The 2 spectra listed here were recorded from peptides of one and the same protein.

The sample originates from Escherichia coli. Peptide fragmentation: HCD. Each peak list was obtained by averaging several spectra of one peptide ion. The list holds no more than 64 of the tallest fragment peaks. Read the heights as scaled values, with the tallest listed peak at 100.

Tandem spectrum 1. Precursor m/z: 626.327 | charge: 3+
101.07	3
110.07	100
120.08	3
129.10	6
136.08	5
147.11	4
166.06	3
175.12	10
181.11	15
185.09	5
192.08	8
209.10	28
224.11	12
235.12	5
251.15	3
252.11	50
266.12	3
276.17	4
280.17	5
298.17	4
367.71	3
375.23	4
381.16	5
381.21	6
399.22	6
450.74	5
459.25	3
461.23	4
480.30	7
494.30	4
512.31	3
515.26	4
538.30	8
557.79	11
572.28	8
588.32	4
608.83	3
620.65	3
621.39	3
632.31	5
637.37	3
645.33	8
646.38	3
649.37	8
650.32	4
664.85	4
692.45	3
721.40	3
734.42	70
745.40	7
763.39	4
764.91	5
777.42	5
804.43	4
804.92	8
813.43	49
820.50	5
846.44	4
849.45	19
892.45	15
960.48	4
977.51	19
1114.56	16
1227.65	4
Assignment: (carb)-AHPSLTLHQDPVYVTR (prob. 99%)
Interpreted peaks:
ion	m/z
y1 +R	175.12
y2 +T	276.17
y3 +V	375.23
y4 +Y	538.30
y5 +V	637.37
y6 +P	734.42
y6^2	367.71
y7 +D	849.45
y8 +Q	977.51
y9 +H	1114.56
y9^2	557.79
y10 +L	1227.65
y11^2 +T	664.85
y13^2 +SL	764.91
y14^2 +P	813.43
y15^3 +H	588.32
b2 +(carb)-AH	252.11
b6	650.32
b8^2 +LH	450.74
b10^2 +QD	572.28
y8-NH3	960.48
y14-H2O^2	804.43
y14-NH3^2	804.92
b6-H2O	632.31
b7-H2O	745.40
a2	224.11
precursor-NH3^3	620.65
internal-PS	185.09
internal-HP	235.12
internal-LH	251.15
internal-HQ	266.12
internal-PSL-H2O	280.17
internal-PSL	298.17
internal-HQD	381.16
internal-PSLT	399.22
internal-PSLTL	512.31
internal-PSLTLH	649.37
Imm-Q	101.07
Imm-H	110.07
Imm-Y	136.08

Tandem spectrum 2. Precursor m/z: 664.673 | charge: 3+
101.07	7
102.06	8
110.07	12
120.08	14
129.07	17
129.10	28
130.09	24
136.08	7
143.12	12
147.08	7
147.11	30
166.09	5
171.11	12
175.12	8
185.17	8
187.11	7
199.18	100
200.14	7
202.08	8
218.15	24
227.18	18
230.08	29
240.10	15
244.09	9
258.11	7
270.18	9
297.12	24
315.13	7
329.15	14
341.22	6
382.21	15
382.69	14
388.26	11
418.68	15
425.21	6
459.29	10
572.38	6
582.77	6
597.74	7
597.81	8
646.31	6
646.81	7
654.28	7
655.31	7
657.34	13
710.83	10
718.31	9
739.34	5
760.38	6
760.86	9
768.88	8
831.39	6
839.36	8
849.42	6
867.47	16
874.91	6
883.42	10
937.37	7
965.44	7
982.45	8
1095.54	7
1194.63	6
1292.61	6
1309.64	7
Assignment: LINDVQDVLDEQLAGLAK + a potassium ion in place of a proton (+37.956 Da) (site open) (prob. 99%)
Interpreted peaks:
ion	m/z
y1 +K	147.11
y2 +A	218.15
y4 +GL	388.26
y5 +A	459.29
y6 +L	572.38
y9 +D(k)EQ	982.45
y10 +L	1095.54
y11 +V	1194.63
y11^2	597.81
y12 +D	1309.64
y14^2 +VQ	768.88
y16^2 +ND	883.42
b2 +LI	227.18
b3 +N	341.22
y1-H2O	129.10
y1-NH3	130.09
y2-H2O	200.14
y9-NH3	965.44
y12-H2O^2	646.31
y12-NH3^2	646.81
y14-NH3^2	760.38
y16-NH3^2	874.91
a2	199.18
internal-AG	129.07
internal-GL-CO	143.12
internal-GL	171.11
internal-ND-CO	202.08
internal-ND	230.08
internal-EQ-H2O	240.10
internal-QD	244.09
internal-EQ	258.11
internal-NDV	329.15
Imm-Q	101.07
Imm-E	102.06

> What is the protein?
PEP-dependent dihydroxyacetone kinase, dihydroxyacetone-binding subunit DhaK (dhaK, P76015).

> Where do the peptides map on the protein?
LINDVQDVLDEQLAGLAK (4-21), AHPSLTLHQDPVYVTR (22-37).

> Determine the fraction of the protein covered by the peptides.
34 of 356 residues, which is 10%.